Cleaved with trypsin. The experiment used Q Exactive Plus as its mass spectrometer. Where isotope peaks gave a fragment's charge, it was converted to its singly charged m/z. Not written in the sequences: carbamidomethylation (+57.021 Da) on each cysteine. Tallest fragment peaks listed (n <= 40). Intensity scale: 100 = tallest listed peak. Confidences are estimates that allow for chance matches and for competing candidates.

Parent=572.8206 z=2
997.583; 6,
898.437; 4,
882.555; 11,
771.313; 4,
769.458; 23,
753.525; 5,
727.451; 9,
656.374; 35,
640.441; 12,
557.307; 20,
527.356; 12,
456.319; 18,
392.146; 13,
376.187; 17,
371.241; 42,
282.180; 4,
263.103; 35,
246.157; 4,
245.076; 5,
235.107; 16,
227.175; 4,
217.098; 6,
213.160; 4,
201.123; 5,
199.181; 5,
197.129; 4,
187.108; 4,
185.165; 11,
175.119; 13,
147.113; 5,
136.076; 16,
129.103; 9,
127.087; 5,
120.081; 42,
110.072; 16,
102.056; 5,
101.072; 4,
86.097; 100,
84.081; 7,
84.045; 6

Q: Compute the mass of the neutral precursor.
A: Result 1143.627 Da; calc: (m/z − 1.00728) × 2.

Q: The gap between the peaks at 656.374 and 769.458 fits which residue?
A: The gap equals 113.084 and corresponds to leucine or isoleucine (L/I), which has a residue mass of 113.084.

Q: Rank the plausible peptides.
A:
1. FDILVADPVR: 0.99

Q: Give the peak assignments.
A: imm(L/I) at 86.097 | imm(F) at 120.081 | y1+ at 175.119 | LV-CO internal at 185.165 | PV internal at 197.129 | IL-CO internal at 199.181 | LV internal at 213.160 | IL internal at 227.175 | a2+ at 235.107 | b2+ at 263.103 | y3+ at 371.241 | b3+ at 376.187 | y5+ at 557.307 | y6+ at 656.374 | y7+ at 769.458

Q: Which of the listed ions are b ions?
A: b2 and b3.

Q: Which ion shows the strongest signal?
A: m/z 86.097 is assigned as imm(L/I), that is, the immonium ion of leucine or isoleucine.